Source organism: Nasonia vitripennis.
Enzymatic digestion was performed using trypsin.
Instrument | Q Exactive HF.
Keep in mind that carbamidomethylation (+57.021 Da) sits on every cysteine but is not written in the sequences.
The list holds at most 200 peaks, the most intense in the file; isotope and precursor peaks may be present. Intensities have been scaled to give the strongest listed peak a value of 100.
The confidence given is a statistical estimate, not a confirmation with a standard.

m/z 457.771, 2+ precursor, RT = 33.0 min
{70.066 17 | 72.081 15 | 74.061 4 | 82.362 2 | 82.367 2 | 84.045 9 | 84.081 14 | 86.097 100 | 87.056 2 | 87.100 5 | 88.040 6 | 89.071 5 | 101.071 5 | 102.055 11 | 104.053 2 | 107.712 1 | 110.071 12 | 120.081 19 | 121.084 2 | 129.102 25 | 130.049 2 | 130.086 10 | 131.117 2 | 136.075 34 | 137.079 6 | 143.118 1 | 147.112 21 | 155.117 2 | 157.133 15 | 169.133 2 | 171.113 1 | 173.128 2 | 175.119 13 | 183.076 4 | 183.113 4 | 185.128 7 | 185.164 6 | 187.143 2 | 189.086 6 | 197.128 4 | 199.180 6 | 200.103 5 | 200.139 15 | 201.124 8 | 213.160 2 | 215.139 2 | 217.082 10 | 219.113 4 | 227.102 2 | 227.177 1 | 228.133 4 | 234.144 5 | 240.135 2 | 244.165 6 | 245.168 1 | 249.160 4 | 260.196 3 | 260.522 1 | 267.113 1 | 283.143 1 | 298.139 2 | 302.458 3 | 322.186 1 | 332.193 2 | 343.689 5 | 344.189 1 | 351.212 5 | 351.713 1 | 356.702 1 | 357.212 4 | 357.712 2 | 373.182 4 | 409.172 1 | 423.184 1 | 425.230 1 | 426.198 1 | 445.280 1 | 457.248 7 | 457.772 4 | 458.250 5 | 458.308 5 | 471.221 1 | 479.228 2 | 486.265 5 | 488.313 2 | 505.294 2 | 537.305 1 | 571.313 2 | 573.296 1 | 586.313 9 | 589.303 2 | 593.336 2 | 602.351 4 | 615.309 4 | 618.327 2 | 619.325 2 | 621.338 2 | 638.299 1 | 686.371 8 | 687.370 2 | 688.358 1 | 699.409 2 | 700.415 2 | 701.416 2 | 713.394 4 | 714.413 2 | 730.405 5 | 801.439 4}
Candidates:
1) LAQNDLIK, probability 99%
Modifications: none
Monoisotopic mass: 913.5233 Da
Bond coverage: 6 of 7
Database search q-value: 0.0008
Explained peaks: 86.097 (immonium L/I), 129.102 (y1-H2O+), 147.112 (y1+), 157.133 (a2+), 84.081 (immonium K-NH3), 130.086 (y1-NH3+), 84.045 (immonium Q-NH3), 185.128 (b2+), 88.040 (immonium D), 101.071 (immonium Q), 87.100 (immonium L/I 13C), 730.405 (y6+), 801.439 (y7+), 602.351 (y5+), 260.196 (y2+), 87.056 (immonium N), 488.313 (y4+), 471.221 (int(QNDL)), 356.702 (y6-H2O++)